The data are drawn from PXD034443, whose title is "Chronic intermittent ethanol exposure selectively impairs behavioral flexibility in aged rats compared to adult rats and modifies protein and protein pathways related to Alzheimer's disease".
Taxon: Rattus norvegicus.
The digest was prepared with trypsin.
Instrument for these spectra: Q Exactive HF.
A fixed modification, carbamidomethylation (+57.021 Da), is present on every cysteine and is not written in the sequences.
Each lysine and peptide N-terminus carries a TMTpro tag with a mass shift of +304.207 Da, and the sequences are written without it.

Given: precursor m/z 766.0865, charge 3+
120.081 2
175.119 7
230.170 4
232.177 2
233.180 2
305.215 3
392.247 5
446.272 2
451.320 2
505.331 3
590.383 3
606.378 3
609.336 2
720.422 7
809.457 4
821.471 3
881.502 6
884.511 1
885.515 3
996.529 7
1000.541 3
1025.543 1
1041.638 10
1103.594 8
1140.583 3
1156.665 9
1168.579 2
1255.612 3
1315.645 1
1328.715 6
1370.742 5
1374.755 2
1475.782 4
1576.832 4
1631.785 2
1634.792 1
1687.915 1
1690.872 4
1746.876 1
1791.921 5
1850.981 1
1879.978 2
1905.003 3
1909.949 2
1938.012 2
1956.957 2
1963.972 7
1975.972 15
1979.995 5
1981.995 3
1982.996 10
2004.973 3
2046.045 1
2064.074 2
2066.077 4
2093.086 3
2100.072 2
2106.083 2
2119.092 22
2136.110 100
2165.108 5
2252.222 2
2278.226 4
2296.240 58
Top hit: SLTNTFGDDKYSLAR
Certainty: near certain
Modifications: only the fixed ones
Formula: C89[13C]14H164N22[15N]4O32
Precursor error: +0.9 ppm
Explained intensity: 38%
Bond coverage: 12 of 14
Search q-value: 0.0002
Precursor neutral mass: 2295.238 Da
Assigned peaks: 120.08 -> imm. F, 175.12 -> y1, 305.22 -> cleaved tag, 392.25 -> b1, 446.27 -> y4, 505.33 -> b2, 606.38 -> b3, 609.34 -> y5, 720.42 -> b4, 821.47 -> b5, 1041.64 -> y6, 1140.58 -> b8, 1156.67 -> y7, 1255.61 -> b9, 1328.72 -> y9, 1475.78 -> y10, 1576.83 -> y11, 1687.92 -> b10, 1690.87 -> y12, 1791.92 -> y13, 1850.98 -> b11, 1905.00 -> y14, 1938.01 -> b12, 2296.24 -> precursor